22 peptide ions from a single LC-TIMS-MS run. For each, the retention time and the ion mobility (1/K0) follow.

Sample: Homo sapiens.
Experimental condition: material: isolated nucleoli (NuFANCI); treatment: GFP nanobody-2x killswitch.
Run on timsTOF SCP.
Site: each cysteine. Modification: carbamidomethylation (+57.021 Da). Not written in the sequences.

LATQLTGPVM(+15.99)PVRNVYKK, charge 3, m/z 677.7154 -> 1/K0 0.895, RT 32.2 min
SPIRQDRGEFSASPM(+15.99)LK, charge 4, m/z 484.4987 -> 1/K0 0.773, RT 22.0 min
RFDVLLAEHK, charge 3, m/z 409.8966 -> 1/K0 0.727, RT 27.6 min
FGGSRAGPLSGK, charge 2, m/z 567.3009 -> 1/K0 0.877, RT 15.9 min
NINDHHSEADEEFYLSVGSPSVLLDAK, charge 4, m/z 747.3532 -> 1/K0 0.975, RT 47.1 min
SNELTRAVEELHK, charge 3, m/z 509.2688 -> 1/K0 0.765, RT 29.4 min
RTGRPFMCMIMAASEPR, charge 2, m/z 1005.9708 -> 1/K0 1.136, RT 31.5 min
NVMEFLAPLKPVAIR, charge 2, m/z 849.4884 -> 1/K0 1.132, RT 51.7 min
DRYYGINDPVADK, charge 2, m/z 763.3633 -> 1/K0 1.000, RT 26.2 min
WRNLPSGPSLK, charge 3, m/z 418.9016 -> 1/K0 0.756, RT 27.2 min
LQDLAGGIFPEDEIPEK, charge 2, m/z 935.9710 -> 1/K0 1.130, RT 45.1 min
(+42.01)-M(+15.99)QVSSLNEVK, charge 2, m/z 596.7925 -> 1/K0 0.932, RT 25.7 min
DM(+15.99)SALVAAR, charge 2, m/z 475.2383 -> 1/K0 0.810, RT 18.0 min
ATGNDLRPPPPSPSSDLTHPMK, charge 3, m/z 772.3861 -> 1/K0 0.917, RT 26.2 min
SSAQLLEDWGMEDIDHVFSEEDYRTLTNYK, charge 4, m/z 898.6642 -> 1/K0 1.048, RT 58.5 min
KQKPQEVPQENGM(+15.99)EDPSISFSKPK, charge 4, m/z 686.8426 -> 1/K0 0.908, RT 21.7 min
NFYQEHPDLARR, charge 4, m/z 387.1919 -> 1/K0 0.698, RT 19.7 min
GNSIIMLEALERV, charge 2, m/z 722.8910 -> 1/K0 1.005, RT 55.0 min
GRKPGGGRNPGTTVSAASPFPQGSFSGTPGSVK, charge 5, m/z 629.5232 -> 1/K0 0.939, RT 29.1 min
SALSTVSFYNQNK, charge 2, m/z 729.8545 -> 1/K0 0.981, RT 31.8 min
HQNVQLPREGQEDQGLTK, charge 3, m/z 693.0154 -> 1/K0 0.872, RT 19.3 min
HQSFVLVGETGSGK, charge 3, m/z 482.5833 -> 1/K0 0.784, RT 26.3 min